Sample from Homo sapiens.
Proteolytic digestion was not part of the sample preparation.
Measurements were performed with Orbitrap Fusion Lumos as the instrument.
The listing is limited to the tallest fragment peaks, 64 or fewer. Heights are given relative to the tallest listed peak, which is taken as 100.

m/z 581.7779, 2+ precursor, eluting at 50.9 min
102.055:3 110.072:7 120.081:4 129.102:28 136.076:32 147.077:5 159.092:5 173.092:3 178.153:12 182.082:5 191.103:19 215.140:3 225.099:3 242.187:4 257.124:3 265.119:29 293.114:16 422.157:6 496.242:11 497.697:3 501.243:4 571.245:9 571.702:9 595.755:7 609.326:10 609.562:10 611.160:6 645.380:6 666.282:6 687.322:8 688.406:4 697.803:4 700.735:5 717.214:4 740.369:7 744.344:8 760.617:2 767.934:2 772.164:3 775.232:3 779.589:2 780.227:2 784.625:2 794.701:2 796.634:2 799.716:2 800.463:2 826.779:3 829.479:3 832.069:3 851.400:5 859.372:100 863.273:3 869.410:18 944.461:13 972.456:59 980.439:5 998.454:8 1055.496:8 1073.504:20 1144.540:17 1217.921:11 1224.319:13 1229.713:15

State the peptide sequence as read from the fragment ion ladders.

The neutral mass of the precursor (m/z 581.7779, 2+) is 1161.541 Da.

b series, read from the N-terminus, starting from a proton (1.007):
b(n) 501.243: +500.236 = a gap of unknown composition
b(n) 687.322: +186.079 = W
b(n) 744.344: +57.022 = G
b(n) 859.372: +115.028 = D
b(n) 972.456: +113.084 = L/I
b(n) 1073.504: +101.048 = T
Spacing between the final b ion and MH+ minus water: 71.03 = A

So far the sequence reads [500.236 Da]WGDLTA, with masses in place of the unread parts. Each L may be isoleucine.

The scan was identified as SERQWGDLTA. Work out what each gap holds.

The gap of 500.236 is SERQ, calculated 500.234.
Peptide mass: 1161.541 Da (calculated).

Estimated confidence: 99%
Fragment ions: 191.103 [y2+] | 501.243 [b4+] | 687.322 [b5+] | 744.344 [b6+] | 859.372 [b7+] | 972.456 [b8+] | 1073.504 [b9+] | 173.092 [y2-H2O+] | 1055.496 [b9-H2O+] | 944.461 [a8+] | 102.055 [imm. E] | 159.092 [imm. W]
Apparently also in the isolation window: YEEMLKEGY (2+), giving 182.082 [y1+] | 293.114 [b2+] | 422.157 [b3+] | 496.242 [y4+] | 609.326 [y5+] | 666.282 [b5+] | 740.369 [y6+] | 869.410 [y7+] | 980.439 [b8+] | 998.454 [y8+]